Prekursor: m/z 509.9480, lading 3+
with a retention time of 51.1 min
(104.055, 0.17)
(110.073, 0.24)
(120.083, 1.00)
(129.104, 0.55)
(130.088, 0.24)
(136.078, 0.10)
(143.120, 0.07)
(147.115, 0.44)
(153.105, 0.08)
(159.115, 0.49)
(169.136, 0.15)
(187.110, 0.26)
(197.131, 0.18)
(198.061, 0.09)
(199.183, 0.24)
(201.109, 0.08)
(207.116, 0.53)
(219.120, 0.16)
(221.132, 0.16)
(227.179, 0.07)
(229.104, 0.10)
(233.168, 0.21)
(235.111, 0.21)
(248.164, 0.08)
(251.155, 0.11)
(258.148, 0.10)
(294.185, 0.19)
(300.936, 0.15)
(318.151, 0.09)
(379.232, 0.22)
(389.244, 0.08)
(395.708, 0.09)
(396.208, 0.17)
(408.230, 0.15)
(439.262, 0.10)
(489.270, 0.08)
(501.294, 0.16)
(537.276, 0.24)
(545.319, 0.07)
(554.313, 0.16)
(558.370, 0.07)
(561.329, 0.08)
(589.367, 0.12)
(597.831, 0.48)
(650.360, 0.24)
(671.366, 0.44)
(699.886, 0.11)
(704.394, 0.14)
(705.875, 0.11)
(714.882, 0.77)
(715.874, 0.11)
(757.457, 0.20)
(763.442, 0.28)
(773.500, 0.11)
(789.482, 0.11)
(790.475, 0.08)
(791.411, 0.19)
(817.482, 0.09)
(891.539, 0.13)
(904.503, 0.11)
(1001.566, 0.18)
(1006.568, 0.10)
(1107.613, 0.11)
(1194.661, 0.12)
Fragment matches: F immonium 120.083; y1-H2O+ 129.104; y1-NH3+ 130.088; y1+ 147.115; a2+ 159.115; b2+ 187.110; int LI-CO 199.183; int SF-CO 207.116; int LI 227.179; int SF 235.111; y2+ 294.185; y3+ 408.230; y4+ 537.276; y9++ 554.313; y10++ 597.831; y5+ 650.360; y11++ 671.366; y12-H2O++ 705.875; y12++ 714.882; y6+ 763.442; y7+ 891.539; y8+ 1006.568; y9+ 1107.613; y10+ 1194.661
Peptide: VSFSTDKLIENFK
Confidence in the match: 99%
Modified residues: none | Molecular formula: C70H110N16O22 | Precursor error: +15.8 ppm
Looks chimeric with: MM(+15.99)LHPSIDSLLEK, 3+, precursor 510.60. Ions: y3+ 389.244; y5+ 589.367; y6+ 704.394; y7+ 817.482; y9+ 1001.566

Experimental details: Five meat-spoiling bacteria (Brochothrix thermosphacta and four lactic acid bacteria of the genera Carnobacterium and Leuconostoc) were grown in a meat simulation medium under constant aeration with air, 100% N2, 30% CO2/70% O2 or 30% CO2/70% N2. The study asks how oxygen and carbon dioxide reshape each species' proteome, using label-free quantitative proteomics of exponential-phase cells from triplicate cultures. Sample details: material: bacterial cells; medium: meat simulation medium; time: exponential growth phase. Proteins were proteolysed with trypsin. For these measurements the instrument was Q Exactive HF-X and fragmentation was done by HCD.